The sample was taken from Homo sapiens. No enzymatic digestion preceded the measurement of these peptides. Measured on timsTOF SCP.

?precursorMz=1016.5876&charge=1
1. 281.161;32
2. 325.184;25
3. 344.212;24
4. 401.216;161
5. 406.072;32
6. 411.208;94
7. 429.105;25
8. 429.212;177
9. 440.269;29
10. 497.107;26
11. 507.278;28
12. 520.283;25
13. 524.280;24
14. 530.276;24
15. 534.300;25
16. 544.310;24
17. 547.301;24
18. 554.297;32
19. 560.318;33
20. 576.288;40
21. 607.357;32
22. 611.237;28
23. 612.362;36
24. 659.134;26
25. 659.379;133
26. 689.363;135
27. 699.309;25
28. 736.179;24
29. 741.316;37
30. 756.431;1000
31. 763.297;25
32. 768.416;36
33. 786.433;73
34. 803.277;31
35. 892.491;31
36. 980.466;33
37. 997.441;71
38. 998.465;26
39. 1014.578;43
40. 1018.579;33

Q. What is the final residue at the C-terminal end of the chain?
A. It is valine (V).

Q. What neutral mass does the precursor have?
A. The neutral mass is 1015.580 Da, from (m/z − 1.00728) × 1.

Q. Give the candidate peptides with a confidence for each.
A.
1. FLPPSFPIV - confident

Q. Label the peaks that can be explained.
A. 756.431 is y7 | 429.212 is int. PPSF | 689.363 is b6 | 659.379 is y6 | 786.433 is b7 | 768.416 is b7-H2O | 524.280 is b5-H2O | 544.310 is y5-H2O

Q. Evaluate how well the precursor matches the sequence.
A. Theory gives m/z 1016.5815; the error is then +6.0 ppm.